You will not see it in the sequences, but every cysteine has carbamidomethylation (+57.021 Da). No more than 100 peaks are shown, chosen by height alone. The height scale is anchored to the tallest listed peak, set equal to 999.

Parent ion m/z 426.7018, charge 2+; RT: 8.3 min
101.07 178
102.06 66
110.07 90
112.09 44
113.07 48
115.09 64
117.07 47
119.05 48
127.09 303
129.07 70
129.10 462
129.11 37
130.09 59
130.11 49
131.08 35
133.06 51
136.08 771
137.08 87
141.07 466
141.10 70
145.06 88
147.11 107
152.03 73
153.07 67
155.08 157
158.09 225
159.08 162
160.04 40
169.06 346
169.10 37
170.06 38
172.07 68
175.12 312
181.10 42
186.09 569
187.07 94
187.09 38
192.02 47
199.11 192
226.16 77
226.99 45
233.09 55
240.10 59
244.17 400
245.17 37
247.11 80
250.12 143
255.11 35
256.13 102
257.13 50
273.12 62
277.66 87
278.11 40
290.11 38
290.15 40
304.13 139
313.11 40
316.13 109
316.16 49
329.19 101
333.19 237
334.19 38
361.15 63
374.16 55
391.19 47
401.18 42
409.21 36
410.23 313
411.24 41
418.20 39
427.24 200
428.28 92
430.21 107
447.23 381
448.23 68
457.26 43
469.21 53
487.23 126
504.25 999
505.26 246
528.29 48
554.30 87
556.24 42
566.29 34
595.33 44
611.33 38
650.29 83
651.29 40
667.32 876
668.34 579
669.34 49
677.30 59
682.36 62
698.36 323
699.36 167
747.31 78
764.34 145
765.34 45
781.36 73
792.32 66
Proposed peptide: ANYGNGTR
Estimated confidence: 99%
Mods: none
Precursor error: +0.5 ppm
Matched intensity: 51%
Cleavages seen: 6 of 7
Measured neutral mass: 851.389 Da
Order not shown by the fragments: G6-T7
Ions assigned: 175.12 = y1 | 333.19 = y3 | 447.23 = y4 | 504.25 = y5 | 667.32 = y6 | 781.36 = y7 | 186.09 = b2 | 316.16 = y3-NH3 | 430.21 = y4-NH3 | 487.23 = y5-NH3 | 650.29 = y6-NH3 | 764.34 = y7-NH3 | 169.06 = b2-NH3 | 158.09 = a2 | 131.08 = internal-GT-CO | 141.07 = internal-GT-H2O | 159.08 = internal-GT | 172.07 = internal-GN | 250.12 = internal-NY-CO | 255.11 = internal-NGT-H2O | 273.12 = internal-NGT | 278.11 = internal-NY | 112.09 = imm. R-NH3 | 129.11 = imm. R | 136.08 = imm. Y | 137.08 = imm. Y iso1 | 170.06 = b2-NH3 iso1 | 187.09 = b2 iso1 | 334.19 = y3 iso1 | 448.23 = y4 iso1 | 505.26 = y5 iso1 | 651.29 = y6-NH3 iso1 | 765.34 = y7-NH3 iso1

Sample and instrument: The sample was digested using trypsin. The instrument was Q Exactive.